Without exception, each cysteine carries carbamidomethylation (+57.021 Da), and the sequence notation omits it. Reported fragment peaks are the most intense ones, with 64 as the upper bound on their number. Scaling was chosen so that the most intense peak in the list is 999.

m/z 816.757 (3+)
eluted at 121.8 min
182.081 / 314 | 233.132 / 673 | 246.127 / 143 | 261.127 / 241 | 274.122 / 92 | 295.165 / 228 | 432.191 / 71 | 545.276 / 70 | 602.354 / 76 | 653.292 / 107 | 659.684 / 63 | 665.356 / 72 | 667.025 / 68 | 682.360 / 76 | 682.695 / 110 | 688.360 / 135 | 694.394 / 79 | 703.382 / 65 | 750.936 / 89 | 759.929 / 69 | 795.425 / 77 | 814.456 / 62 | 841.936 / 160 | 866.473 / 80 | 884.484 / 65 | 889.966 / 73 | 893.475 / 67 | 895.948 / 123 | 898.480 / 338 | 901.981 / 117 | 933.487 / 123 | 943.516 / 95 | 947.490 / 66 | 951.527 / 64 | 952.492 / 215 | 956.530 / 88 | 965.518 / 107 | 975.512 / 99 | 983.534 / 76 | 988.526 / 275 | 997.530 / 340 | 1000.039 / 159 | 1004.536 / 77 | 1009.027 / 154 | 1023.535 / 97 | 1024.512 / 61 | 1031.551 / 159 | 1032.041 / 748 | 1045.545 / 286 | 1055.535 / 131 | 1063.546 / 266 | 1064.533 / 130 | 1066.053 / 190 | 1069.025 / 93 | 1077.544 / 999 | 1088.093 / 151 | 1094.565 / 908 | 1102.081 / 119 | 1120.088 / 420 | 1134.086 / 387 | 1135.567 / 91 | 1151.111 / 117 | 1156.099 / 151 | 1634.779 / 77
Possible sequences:
- M[Oxidation]LGNLLRPPYERPELPTCLY [99%]
Modifications: oxidation on M1
Chemical formula: C110H174N28O31S2
Backbone bonds with an ion: 12 of 19
Taxon: Homo sapiens
Measured neutral mass: 2447.249 Da
Peak labels:
182.081  y1
233.132  a2
246.127  internal CL-CO
261.127  b2
274.122  internal CL
295.165  y2
432.191  b4
545.276  b5
653.292  y5
814.456  b7
841.936  b14^2
889.966  b15-NH3^2
895.948  y14^2
898.480  b15^2
952.492  y15^2
988.526  b17-H2O^2
997.530  b17^2
1009.027  y16^2
1066.053  y17^2
1069.025  b18-NH3^2
1077.544  b18^2
1094.565  y18^2
1134.086  b19^2
1151.111  y19^2
1634.779  y13

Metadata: Organism: Homo sapiens. Fragmentation | HCD.